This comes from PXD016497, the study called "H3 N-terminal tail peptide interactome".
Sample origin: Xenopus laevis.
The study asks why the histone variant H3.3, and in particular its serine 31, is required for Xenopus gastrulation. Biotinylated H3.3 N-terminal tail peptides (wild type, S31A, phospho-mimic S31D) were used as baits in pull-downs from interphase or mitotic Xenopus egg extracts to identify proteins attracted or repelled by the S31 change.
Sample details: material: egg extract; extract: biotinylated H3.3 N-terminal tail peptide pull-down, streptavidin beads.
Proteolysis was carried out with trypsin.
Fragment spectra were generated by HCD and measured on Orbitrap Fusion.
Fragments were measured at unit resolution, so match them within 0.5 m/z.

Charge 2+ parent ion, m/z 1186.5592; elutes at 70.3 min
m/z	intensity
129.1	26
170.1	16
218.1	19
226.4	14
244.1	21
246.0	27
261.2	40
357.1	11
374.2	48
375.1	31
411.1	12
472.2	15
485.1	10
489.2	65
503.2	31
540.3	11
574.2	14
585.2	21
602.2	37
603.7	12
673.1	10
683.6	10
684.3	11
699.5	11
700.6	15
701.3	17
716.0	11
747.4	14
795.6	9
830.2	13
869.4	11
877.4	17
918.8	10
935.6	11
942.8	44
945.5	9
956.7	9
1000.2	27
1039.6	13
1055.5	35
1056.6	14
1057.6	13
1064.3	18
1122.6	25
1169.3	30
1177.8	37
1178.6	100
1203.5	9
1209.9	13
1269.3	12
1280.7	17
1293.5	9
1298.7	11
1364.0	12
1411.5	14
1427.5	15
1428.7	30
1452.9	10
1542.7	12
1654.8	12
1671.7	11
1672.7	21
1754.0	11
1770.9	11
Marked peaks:
261.2: y2
374.2: y3
503.2: y4
747.4: y6
1280.7: y10
1427.5: y11
1542.7: y12
1671.7: y13
1770.9: y14
942.8: y15++
246.0: b2
489.2: b4
602.2: b5
701.3: b6
830.2: b7
945.5: b8
935.6: b15++
129.1: y1-H2O
244.1: y2-NH3
1654.8: y13-NH3
357.1: b3-NH3
472.2: b4-NH3
585.2: b5-NH3
684.3: b6-NH3
1203.5: b10-NH3
218.1: a2
574.2: a5
1000.2: y16++ or b16++
1177.8: precursor-H2O++
Candidate: NMQDLVEDFKNKYEDEINK
Assignment confidence: 99%
Mods: none
Precursor error: +1.5 ppm
Backbone bonds with an ion: 11 of 18
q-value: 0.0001
Observed mass: 2371.104 Da